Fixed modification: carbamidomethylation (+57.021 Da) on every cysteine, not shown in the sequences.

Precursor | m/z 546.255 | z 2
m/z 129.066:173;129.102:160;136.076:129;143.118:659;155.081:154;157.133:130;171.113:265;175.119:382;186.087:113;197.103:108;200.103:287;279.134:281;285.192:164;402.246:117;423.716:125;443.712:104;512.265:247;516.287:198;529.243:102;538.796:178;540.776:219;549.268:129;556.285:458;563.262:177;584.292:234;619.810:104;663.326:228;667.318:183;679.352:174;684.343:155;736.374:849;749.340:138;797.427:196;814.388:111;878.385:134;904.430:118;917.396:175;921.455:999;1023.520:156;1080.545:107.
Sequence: GREWGAMER
Probability correct: 90%
Intensity explained: 12% | Order taken from the database: G1-R2, G5-E8
Assigned peaks: 175.12 -> y_1, 563.26 -> y_5, 749.34 -> y_6, 878.39 -> y_7, 917.40 -> b_8, 197.10 -> b_2-NH3

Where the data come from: Digested with trypsin. The spectra come from LTQ Orbitrap, and fragmentation was by HCD.